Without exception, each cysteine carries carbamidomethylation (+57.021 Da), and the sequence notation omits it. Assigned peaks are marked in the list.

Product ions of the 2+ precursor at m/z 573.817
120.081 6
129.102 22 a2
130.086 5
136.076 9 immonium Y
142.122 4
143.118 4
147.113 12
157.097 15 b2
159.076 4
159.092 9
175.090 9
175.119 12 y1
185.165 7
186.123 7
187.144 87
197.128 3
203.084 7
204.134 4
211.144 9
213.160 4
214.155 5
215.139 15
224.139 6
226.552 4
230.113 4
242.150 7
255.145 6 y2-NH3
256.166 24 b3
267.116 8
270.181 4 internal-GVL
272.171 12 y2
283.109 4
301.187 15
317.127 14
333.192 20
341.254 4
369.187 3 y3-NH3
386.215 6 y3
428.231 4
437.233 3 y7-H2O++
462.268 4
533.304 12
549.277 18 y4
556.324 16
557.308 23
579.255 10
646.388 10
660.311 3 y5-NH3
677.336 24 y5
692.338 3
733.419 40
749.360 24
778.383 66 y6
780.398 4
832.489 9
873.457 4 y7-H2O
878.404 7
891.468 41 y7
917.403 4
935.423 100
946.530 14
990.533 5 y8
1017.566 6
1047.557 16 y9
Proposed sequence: VGVLTQYNPR (prob. 99%)
Molecular formula: C51H83N15O15 | Share of listed intensity explained: 34% | Backbone bonds with an ion: 9 of 9 | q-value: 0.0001 | From protein: Glucose-1-phosphate adenylyltransferase, GlgD subunit (Ferpe_0064, H9U9N3) | Location: 52-61 | Organism: Fervidobacterium pennivorans | Observed mass: 1145.619 Da | Order not shown by the fragments: none

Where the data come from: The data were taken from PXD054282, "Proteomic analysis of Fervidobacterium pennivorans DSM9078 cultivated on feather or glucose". The biological source of the sample is Fervidobacterium pennivorans DSM 9078. Conditions of this sample: strain: DSM 9078; genome: CP003260. Protease: trypsin. The measurements were made on Orbitrap Exploris 480.